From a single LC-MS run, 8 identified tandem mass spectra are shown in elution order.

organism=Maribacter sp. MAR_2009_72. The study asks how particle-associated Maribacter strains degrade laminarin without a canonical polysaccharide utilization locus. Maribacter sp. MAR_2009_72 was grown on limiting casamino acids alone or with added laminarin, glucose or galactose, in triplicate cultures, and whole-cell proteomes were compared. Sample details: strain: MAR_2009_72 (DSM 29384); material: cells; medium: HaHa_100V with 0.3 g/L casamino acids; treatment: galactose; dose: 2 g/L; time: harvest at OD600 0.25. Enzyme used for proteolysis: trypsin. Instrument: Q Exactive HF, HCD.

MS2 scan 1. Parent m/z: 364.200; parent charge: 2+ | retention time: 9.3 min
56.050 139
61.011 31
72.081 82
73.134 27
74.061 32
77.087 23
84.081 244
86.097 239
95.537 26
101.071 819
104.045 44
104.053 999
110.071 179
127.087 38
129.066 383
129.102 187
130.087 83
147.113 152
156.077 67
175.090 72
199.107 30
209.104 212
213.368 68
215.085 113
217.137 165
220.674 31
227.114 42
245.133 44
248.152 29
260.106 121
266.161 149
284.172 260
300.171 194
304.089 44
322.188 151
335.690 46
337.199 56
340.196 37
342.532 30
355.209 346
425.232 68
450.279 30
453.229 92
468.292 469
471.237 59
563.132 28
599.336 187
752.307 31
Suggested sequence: GAMLAHK (99%)
Share of listed intensity explained: 83% | Neutral mass: 726.385 Da
Fragment matches:
56.050 139 unknown
61.011 31 unknown
72.081 82 unknown
73.134 27 unknown
74.061 32 unknown
77.087 23 unknown
84.081 244 K-NH3 immonium
86.097 239 L/I immonium
95.537 26 unknown
101.071 819 a2
104.045 44 unknown
104.053 999 M immonium
110.071 179 H immonium
127.087 38 unknown
129.066 383 b2
129.102 187 y1-H2O
130.087 83 y1-NH3
147.113 152 y1
156.077 67 unknown
175.090 72 unknown
199.107 30 unknown
209.104 212 AH internal
213.368 68 unknown
215.085 113 unknown
217.137 165 ML-CO internal
220.674 31 unknown
227.114 42 unknown
245.133 44 ML internal
248.152 29 unknown
260.106 121 b3
266.161 149 y2-H2O
284.172 260 y2
300.171 194 y5(2+)
304.089 44 unknown
322.188 151 LAH internal
335.690 46 y6(2+)
337.199 56 y3-H2O
340.196 37 unknown
342.532 30 unknown
355.209 346 y3
425.232 68 unknown
450.279 30 unknown
453.229 92 MLAH internal
468.292 469 y4
471.237 59 unknown
563.132 28 unknown
599.336 187 y5
752.307 31 unknown

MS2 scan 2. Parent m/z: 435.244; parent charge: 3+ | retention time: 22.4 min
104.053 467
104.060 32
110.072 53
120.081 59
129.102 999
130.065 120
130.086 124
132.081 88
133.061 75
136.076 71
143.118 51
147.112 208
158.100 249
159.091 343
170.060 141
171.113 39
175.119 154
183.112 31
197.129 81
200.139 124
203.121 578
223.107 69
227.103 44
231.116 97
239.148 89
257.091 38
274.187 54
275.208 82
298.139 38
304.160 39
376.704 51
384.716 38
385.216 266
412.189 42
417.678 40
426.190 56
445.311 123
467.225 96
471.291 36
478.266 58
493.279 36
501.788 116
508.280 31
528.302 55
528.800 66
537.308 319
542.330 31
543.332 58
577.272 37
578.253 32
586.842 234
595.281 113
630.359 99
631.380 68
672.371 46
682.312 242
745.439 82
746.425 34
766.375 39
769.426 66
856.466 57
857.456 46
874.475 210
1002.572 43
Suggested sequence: MVAKENWGLKK (99%)
Share of listed intensity explained: 59% | Neutral mass: 1302.710 Da
Fragment matches:
104.053 467 M immonium
104.060 32 unknown
110.072 53 unknown
120.081 59 unknown
129.102 999 y1-H2O
130.065 120 unknown
130.086 124 y1-NH3
132.081 88 unknown
133.061 75 unknown
136.076 71 unknown
143.118 51 VA-CO internal
147.112 208 y1
158.100 249 unknown
159.091 343 W immonium
170.060 141 unknown
171.113 39 VA internal
175.119 154 unknown
183.112 31 unknown
197.129 81 unknown
200.139 124 AK internal
203.121 578 a2
223.107 69 unknown
227.103 44 unknown
231.116 97 b2
239.148 89 unknown
257.091 38 unknown
274.187 54 unknown
275.208 82 y2
298.139 38 unknown
304.160 39 unknown
376.704 51 unknown
384.716 38 unknown
385.216 266 unknown
412.189 42 unknown
417.678 40 unknown
426.190 56 unknown
445.311 123 y4
467.225 96 unknown
471.291 36 unknown
478.266 58 unknown
493.279 36 y8-NH3(2+)
501.788 116 y8(2+)
508.280 31 unknown
528.302 55 y9-H2O(2+)
528.800 66 y9-NH3(2+)
537.308 319 y9(2+)
542.330 31 unknown
543.332 58 unknown
577.272 37 unknown
578.253 32 unknown
586.842 234 y10(2+)
595.281 113 unknown
630.359 99 unknown
631.380 68 unknown
672.371 46 unknown
682.312 242 unknown
745.439 82 y6
746.425 34 unknown
766.375 39 unknown
769.426 66 unknown
856.466 57 y7-H2O
857.456 46 y7-NH3
874.475 210 y7
1002.572 43 y8

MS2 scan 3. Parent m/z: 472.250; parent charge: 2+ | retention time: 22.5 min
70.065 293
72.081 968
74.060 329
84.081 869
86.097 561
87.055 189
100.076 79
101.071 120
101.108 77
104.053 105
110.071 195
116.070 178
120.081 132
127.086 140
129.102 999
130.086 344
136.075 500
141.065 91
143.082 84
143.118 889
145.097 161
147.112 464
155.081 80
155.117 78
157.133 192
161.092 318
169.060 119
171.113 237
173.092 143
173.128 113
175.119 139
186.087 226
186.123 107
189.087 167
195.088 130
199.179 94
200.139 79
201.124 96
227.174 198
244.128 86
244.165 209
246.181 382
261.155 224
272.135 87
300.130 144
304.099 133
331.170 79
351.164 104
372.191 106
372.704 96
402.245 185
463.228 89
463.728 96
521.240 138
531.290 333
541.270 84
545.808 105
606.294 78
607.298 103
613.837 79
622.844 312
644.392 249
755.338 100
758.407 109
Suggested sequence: ANNIELNR (90%)
Share of listed intensity explained: 15% | Protein: Large ribosomal subunit protein bL20 (rplT, A0A1H4PXF9) | Neutral mass: 942.485 Da
Fragment matches:
70.065 293 unknown
72.081 968 unknown
74.060 329 unknown
84.081 869 unknown
86.097 561 L/I immonium
87.055 189 N immonium
100.076 79 unknown
101.071 120 unknown
101.108 77 unknown
104.053 105 unknown
110.071 195 unknown
116.070 178 unknown
120.081 132 unknown
127.086 140 unknown
129.102 999 unknown
130.086 344 unknown
136.075 500 unknown
141.065 91 unknown
143.082 84 unknown
143.118 889 unknown
145.097 161 unknown
147.112 464 unknown
155.081 80 unknown
155.117 78 unknown
157.133 192 unknown
161.092 318 unknown
169.060 119 b2-NH3
171.113 237 unknown
173.092 143 unknown
173.128 113 unknown
175.119 139 y1
186.087 226 b2
186.123 107 unknown
189.087 167 unknown
195.088 130 unknown
199.179 94 unknown
200.139 79 unknown
201.124 96 unknown
227.174 198 unknown
244.128 86 unknown
244.165 209 unknown
246.181 382 unknown
261.155 224 unknown
272.135 87 a3
300.130 144 b3
304.099 133 unknown
331.170 79 unknown
351.164 104 unknown
372.191 106 unknown
372.704 96 unknown
402.245 185 y3
463.228 89 unknown
463.728 96 unknown
521.240 138 unknown
531.290 333 y4
541.270 84 unknown
545.808 105 unknown
606.294 78 unknown
607.298 103 unknown
613.837 79 unknown
622.844 312 unknown
644.392 249 unknown
755.338 100 unknown
758.407 109 y6

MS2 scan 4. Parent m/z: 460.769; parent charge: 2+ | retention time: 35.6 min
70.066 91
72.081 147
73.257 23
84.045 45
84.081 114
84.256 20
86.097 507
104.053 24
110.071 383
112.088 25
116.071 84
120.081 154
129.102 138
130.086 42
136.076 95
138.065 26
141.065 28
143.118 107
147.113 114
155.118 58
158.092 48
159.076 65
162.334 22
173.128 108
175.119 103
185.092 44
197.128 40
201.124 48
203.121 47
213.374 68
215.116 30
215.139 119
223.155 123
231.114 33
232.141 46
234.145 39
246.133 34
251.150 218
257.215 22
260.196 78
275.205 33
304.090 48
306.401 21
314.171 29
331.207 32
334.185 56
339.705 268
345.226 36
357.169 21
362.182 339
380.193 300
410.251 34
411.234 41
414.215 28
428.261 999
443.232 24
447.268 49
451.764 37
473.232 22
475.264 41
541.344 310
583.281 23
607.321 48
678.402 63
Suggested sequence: ELHLPVGR (99%)
Share of listed intensity explained: 69% | Neutral mass: 919.523 Da
Fragment matches:
70.066 91 P immonium
72.081 147 V immonium
73.257 23 unknown
84.045 45 E-H2O immonium
84.081 114 unknown
84.256 20 unknown
86.097 507 L/I immonium
104.053 24 unknown
110.071 383 H immonium
112.088 25 R-NH3 immonium
116.071 84 unknown
120.081 154 unknown
129.102 138 unknown
130.086 42 unknown
136.076 95 unknown
138.065 26 unknown
141.065 28 unknown
143.118 107 unknown
147.113 114 unknown
155.118 58 unknown
158.092 48 y1-NH3
159.076 65 unknown
162.334 22 unknown
173.128 108 unknown
175.119 103 y1
185.092 44 unknown
197.128 40 PV internal
201.124 48 unknown
203.121 47 unknown
213.374 68 unknown
215.116 30 y2-NH3
215.139 119 a2
223.155 123 LH-CO internal
231.114 33 unknown
232.141 46 y2
234.145 39 unknown
246.133 34 unknown
251.150 218 LH internal
257.215 22 unknown
260.196 78 unknown
275.205 33 unknown
304.090 48 unknown
306.401 21 unknown
314.171 29 unknown
331.207 32 y3
334.185 56 unknown
339.705 268 y6(2+)
345.226 36 unknown
357.169 21 unknown
362.182 339 b3-H2O
380.193 300 b3
410.251 34 y4-H2O
411.234 41 y4-NH3
414.215 28 unknown
428.261 999 y4
443.232 24 unknown
447.268 49 HLPV internal
451.764 37 parent-H2O(2+)
473.232 22 unknown
475.264 41 b4-H2O
541.344 310 y5
583.281 23 unknown
607.321 48 unknown
678.402 63 y6

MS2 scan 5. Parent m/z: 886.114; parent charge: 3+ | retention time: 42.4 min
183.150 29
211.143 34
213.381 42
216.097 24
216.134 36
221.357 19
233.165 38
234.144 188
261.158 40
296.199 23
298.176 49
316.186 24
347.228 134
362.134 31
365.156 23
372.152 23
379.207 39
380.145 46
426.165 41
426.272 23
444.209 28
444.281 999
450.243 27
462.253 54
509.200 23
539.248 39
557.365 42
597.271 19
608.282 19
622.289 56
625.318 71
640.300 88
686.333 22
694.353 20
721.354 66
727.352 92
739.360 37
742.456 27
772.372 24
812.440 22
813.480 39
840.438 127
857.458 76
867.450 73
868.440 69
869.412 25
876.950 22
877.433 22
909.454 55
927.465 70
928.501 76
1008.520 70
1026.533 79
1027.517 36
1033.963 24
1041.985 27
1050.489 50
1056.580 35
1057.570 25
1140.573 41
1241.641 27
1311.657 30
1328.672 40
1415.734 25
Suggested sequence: IQHAGGYISVNTSGNTQDANAIPISK (99%)
Share of listed intensity explained: 66% | Neutral mass: 2655.320 Da
Fragment matches:
183.150 29 IP-CO internal
211.143 34 IP internal
213.381 42 unknown
216.097 24 NT internal
216.134 36 y2-H2O
221.357 19 unknown
233.165 38 unknown
234.144 188 y2
261.158 40 unknown
296.199 23 unknown
298.176 49 PIS internal
316.186 24 unknown
347.228 134 y3
362.134 31 unknown
365.156 23 unknown
372.152 23 DANA internal
379.207 39 b3
380.145 46 unknown
426.165 41 unknown
426.272 23 y4-H2O
444.209 28 unknown
444.281 999 y4
450.243 27 b4
462.253 54 unknown
509.200 23 unknown
539.248 39 unknown
557.365 42 y5
597.271 19 unknown
608.282 19 unknown
622.289 56 unknown
625.318 71 unknown
640.300 88 unknown
686.333 22 unknown
694.353 20 unknown
721.354 66 unknown
727.352 92 b7
739.360 37 unknown
742.456 27 y7
772.372 24 unknown
812.440 22 a8
813.480 39 y8
840.438 127 b8
857.458 76 unknown
867.450 73 unknown
868.440 69 unknown
869.412 25 unknown
876.950 22 unknown
877.433 22 unknown
909.454 55 b9-H2O
927.465 70 b9
928.501 76 y9
1008.520 70 b10-H2O
1026.533 79 b10
1027.517 36 unknown
1033.963 24 unknown
1041.985 27 b21-NH3(2+)
1050.489 50 b21(2+)
1056.580 35 y10
1057.570 25 unknown
1140.573 41 b11
1241.641 27 b12
1311.657 30 unknown
1328.672 40 b13
1415.734 25 y14

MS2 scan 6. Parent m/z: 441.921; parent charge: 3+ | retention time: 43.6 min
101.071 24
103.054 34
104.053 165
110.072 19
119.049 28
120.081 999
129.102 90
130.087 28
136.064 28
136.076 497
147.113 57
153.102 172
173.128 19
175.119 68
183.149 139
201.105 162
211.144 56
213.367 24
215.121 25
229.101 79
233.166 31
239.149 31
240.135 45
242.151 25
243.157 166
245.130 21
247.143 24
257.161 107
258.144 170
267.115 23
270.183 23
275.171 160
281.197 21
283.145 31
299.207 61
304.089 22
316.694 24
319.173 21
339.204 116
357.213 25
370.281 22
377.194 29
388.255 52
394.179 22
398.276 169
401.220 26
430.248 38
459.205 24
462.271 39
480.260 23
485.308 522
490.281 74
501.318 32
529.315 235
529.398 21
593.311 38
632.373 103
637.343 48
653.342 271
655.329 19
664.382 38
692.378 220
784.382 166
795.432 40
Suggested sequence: KAVVMYFPIQK (99%)
Share of listed intensity explained: 72% | Protein: 2,3,4,5-tetrahydropyridine-2-carboxylate N-succinyltransferase (SAMN05192540_2267, A0A1H4PH73) | Neutral mass: 1322.741 Da
Fragment matches:
101.071 24 Q immonium
103.054 34 unknown
104.053 165 M immonium
110.072 19 unknown
119.049 28 unknown
120.081 999 F immonium
129.102 90 y1-H2O
130.087 28 y1-NH3
136.064 28 unknown
136.076 497 Y immonium
147.113 57 y1
153.102 172 unknown
173.128 19 unknown
175.119 68 unknown
183.149 139 PI-CO internal
201.105 162 unknown
211.144 56 PI internal
213.367 24 unknown
215.121 25 unknown
229.101 79 unknown
233.166 31 unknown
239.149 31 unknown
240.135 45 unknown
242.151 25 IQ internal
243.157 166 y4(2+)
245.130 21 FP internal
247.143 24 unknown
257.161 107 y2-H2O
258.144 170 y2-NH3
267.115 23 unknown
270.183 23 AVV internal
275.171 160 y2
281.197 21 b3-H2O
283.145 31 unknown
299.207 61 b3
304.089 22 unknown
316.694 24 y5(2+)
319.173 21 unknown
339.204 116 PIQ internal
357.213 25 unknown
370.281 22 a4
377.194 29 unknown
388.255 52 y3
394.179 22 VMY internal
398.276 169 b4
401.220 26 AVVM internal
430.248 38 unknown
459.205 24 unknown
462.271 39 unknown
480.260 23 unknown
485.308 522 y4
490.281 74 unknown
501.318 32 a5
529.315 235 b5
529.398 21 unknown
593.311 38 unknown
632.373 103 y5
637.343 48 unknown
653.342 271 unknown
655.329 19 unknown
664.382 38 a6
692.378 220 b6
784.382 166 unknown
795.432 40 y6

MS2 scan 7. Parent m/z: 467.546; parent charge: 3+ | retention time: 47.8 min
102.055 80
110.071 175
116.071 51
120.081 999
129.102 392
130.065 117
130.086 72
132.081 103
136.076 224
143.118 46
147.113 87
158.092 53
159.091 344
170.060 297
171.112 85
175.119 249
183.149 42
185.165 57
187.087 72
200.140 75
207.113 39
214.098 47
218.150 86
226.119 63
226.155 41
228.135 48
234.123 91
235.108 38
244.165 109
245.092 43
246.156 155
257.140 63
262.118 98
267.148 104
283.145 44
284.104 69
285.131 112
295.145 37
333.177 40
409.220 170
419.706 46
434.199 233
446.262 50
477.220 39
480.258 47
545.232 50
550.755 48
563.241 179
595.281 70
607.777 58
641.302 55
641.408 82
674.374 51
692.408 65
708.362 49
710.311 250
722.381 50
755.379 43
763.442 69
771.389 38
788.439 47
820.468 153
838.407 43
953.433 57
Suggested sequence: WNFDKFEGSDR (99%)
Share of listed intensity explained: 40% | Neutral mass: 1399.616 Da
Fragment matches:
102.055 80 E immonium
110.071 175 unknown
116.071 51 unknown
120.081 999 F immonium
129.102 392 unknown
130.065 117 unknown
130.086 72 unknown
132.081 103 unknown
136.076 224 unknown
143.118 46 unknown
147.113 87 unknown
158.092 53 y1-NH3
159.091 344 W immonium
170.060 297 unknown
171.112 85 unknown
175.119 249 y1
183.149 42 unknown
185.165 57 unknown
187.087 72 unknown
200.140 75 unknown
207.113 39 unknown
214.098 47 unknown
218.150 86 unknown
226.119 63 unknown
226.155 41 unknown
228.135 48 unknown
234.123 91 unknown
235.108 38 unknown
244.165 109 unknown
245.092 43 unknown
246.156 155 unknown
257.140 63 unknown
262.118 98 unknown
267.148 104 unknown
283.145 44 unknown
284.104 69 b2-NH3
285.131 112 unknown
295.145 37 unknown
333.177 40 unknown
409.220 170 unknown
419.706 46 y7(2+)
434.199 233 y4
446.262 50 unknown
477.220 39 y8(2+)
480.258 47 unknown
545.232 50 y5-H2O
550.755 48 y9(2+)
563.241 179 y5
595.281 70 unknown
607.777 58 y10(2+)
641.302 55 unknown
641.408 82 unknown
674.374 51 unknown
692.408 65 unknown
708.362 49 unknown
710.311 250 y6
722.381 50 unknown
755.379 43 unknown
763.442 69 unknown
771.389 38 unknown
788.439 47 unknown
820.468 153 unknown
838.407 43 y7
953.433 57 y8

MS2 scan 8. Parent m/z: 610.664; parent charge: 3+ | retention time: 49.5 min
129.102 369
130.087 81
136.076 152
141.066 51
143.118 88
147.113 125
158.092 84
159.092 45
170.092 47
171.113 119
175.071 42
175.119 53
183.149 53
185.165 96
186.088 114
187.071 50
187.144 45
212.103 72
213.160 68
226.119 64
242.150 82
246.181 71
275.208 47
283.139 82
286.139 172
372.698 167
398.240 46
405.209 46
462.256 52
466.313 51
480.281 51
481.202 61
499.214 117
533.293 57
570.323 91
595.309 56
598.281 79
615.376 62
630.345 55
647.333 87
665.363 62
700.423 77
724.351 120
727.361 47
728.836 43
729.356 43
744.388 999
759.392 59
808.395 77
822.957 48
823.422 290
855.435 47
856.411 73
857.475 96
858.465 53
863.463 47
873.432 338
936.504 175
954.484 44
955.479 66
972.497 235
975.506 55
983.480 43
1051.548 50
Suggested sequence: DSSLKVENVLPNASEVK via the M+1 peak (90%)
Share of listed intensity explained: 58% | Neutral mass: 1828.970 Da (M+1 peak)
Fragment matches:
129.102 369 y1-H2O
130.087 81 y1-NH3
136.076 152 unknown
141.066 51 unknown
143.118 88 unknown
147.113 125 y1
158.092 84 NA-CO internal
159.092 45 unknown
170.092 47 unknown
171.113 119 unknown
175.071 42 a2
175.119 53 unknown
183.149 53 unknown
185.165 96 VL-CO internal
186.088 114 NA internal
187.071 50 unknown
187.144 45 unknown
212.103 72 PN internal
213.160 68 VL internal
226.119 64 unknown
242.150 82 unknown
246.181 71 y2
275.208 47 unknown
283.139 82 PNA internal
286.139 172 unknown
372.698 167 y7(2+)
398.240 46 unknown
405.209 46 unknown
462.256 52 y4
466.313 51 unknown
480.281 51 unknown
481.202 61 unknown
499.214 117 PNASE internal
533.293 57 y5
570.323 91 unknown
595.309 56 unknown
598.281 79 PNASEV internal
615.376 62 unknown
630.345 55 b6
647.333 87 y6
665.363 62 unknown
700.423 77 unknown
724.351 120 unknown
727.361 47 y7-NH3
728.836 43 unknown
729.356 43 unknown
744.388 999 y7
759.392 59 b7
808.395 77 unknown
822.957 48 unknown
823.422 290 unknown
855.435 47 unknown
856.411 73 b8-NH3
857.475 96 y8
858.465 53 unknown
863.463 47 unknown
873.432 338 b8
936.504 175 unknown
954.484 44 b9-H2O
955.479 66 b9-NH3
972.497 235 b9
975.506 55 unknown
983.480 43 unknown
1051.548 50 unknown